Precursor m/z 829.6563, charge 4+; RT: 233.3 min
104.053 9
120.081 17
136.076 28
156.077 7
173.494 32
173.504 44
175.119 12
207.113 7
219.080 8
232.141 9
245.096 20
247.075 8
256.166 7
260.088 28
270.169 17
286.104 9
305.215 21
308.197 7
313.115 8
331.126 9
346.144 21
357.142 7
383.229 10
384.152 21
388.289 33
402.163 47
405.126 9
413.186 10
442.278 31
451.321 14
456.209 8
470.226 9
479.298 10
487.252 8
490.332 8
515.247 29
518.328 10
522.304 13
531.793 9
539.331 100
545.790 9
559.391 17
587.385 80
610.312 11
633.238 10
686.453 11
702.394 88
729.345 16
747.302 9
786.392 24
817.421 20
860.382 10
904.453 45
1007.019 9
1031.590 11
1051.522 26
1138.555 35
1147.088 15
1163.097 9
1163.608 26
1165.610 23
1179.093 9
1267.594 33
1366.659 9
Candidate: SGDAAIVDMVPGK[TMTpro]PM[Oxidation]C[Carbamidomethyl]VESFSDYPPLGR, probability 55%; alternatively SGDAAIVDMVP[Oxidation]GK[TMTpro]PMC[Carbamidomethyl]VESFSDYPPLGR, probability 40%
Protein: Elongation factor 1-alpha 1 (Eef1a1, P10126)
Residues: 396-423
Measured neutral mass: 3314.596 Da
Peak assignments, assuming the first: M immonium 104.053; F immonium 120.081; Y immonium 136.076; y1 175.119; internal-DM-28 219.080; y2 232.141; internal-PM[Oxidation] 245.096; internal-DM 247.075; internal-AAI 256.166; b3 260.088; y5^2 270.169; tag ion 305.215; internal-PPL 308.197; b4-18 313.115; b4 331.126; internal-VDM 346.144; b5-18 384.152; b5 402.163; internal-PM[Oxidation]C[Carbamidomethyl] 405.126; y4 442.278; a6 487.252; internal-GK[TMTpro] 490.332; b6 515.247; y5-17 522.304; y5 539.331; internal-PGK[TMTpro] 587.385; internal-PM[Oxidation]C[Carbamidomethyl]VE 633.238; internal-VPGK[TMTpro] 686.453; y6 702.394; b8 729.345; y18^3 786.392; y7 817.421; b9 860.382; y8 904.453; y9 1051.522; y10 1138.555; y18-64^2 1147.088; y18^2 1179.093; y11 1267.594; y12 1366.659

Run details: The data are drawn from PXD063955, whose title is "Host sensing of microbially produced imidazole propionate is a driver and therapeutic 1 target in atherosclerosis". Sample organism: Mus musculus. Peptides were produced with trypsin as the protease. Mass spectrometer: Orbitrap Fusion. Fragmentation method: HCD.